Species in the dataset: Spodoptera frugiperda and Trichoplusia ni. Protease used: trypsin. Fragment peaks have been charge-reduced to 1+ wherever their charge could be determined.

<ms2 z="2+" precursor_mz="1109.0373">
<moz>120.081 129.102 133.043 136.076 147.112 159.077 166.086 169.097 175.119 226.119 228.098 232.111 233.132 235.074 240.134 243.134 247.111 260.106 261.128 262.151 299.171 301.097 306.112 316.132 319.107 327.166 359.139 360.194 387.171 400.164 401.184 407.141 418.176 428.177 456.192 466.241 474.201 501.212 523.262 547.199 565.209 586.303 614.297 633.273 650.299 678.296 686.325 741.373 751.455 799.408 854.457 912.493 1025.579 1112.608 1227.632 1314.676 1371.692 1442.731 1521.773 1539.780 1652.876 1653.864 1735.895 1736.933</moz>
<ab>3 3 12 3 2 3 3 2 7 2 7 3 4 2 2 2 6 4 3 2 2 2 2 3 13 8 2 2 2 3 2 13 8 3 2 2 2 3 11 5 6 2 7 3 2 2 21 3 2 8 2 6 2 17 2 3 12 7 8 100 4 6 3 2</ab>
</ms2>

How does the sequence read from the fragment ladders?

Precursor m/z 1109.0373 at 2+ works out to 2216.060 Da neutral mass.

The y series is read from the C-terminus and starts from water plus a proton (19.018):
y1 175.119: +156.101 = R
y2 262.151: +87.032 = S
y4 466.241: +204.090 = possibly F + G (order not shown)
y5 523.262: +57.021 = G
y6 686.325: +163.063 = Y
y7 799.408: +113.083 = L/I
y8 912.493: +113.085 = L/I
y9 1025.579: +113.086 = L/I
y10 1112.608: +87.029 = S
y11 1227.632: +115.024 = D
y12 1314.676: +87.044 = S
y13 1371.692: +57.016 = G
y14 1442.731: +71.039 = A
y15 1539.780: +97.049 = P
y16 1652.876: +113.096 = L/I
Mass difference, last y ion to MH+: 564.19 = a gap, not read here

b ladder as read from the N-terminus, with a proton (1.007) as the base:
b2 159.077: +158.070 = possibly A + S, or G + T (order not shown)
b3 319.107: +160.030 = C(+57.02)
b4 418.176: +99.069 = V
b5 565.209: +147.033 = M(+15.99)
b6 678.296: +113.087 = L/I

Reading, N- to C-terminus: {158.070}C[Carbamidomethyl]VM[Oxidation]LPAGSDSLLLYG{204.090}SR (unresolved stretches are given as masses). Mass does not tell L from I, so L stands for either.

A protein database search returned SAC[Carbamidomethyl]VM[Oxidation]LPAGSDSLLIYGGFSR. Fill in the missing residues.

158.070: SA, 158.069 by calculation
204.090: GF, 204.090 by calculation
Peptide mass: 2216.061 Da (calculated).

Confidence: 99%
Labelled peaks: 175.119 [y1], 262.151 [y2], 466.241 [y4], 523.262 [y5], 686.325 [y6], 799.408 [y7], 912.493 [y8], 1025.579 [y9], 1112.608 [y10], 1227.632 [y11], 1314.676 [y12], 1371.692 [y13], 1442.731 [y14], 1539.780 [y15], 1652.876 [y16], 159.077 [b2], 319.107 [b3], 418.176 [b4], 565.209 [b5], 678.296 [b6], 1521.773 [y15-H2O], 1735.895 [y17-CH4SO], 301.097 [b3-H2O], 400.164 [b4-H2O], 501.212 [b5-CH4SO], 547.199 [b5-H2O], 614.297 [b6-CH4SO], 650.299 [a6], 169.097 [PA internal], 226.119 [PAG internal], 232.111 [C[Carbamidomethyl]V-CO internal], 233.132 [M[Oxidation]L-CO internal], 247.111 [VM[Oxidation] internal], 260.106 [C[Carbamidomethyl]V internal], 261.128 [M[Oxidation]L internal], 360.194 [VM[Oxidation]L internal], 407.141 [C[Carbamidomethyl]VM[Oxidation] internal], 428.177 [PAGSD internal], 120.081 [immonium F], 133.043 [immonium C(cam)], 136.076 [immonium Y]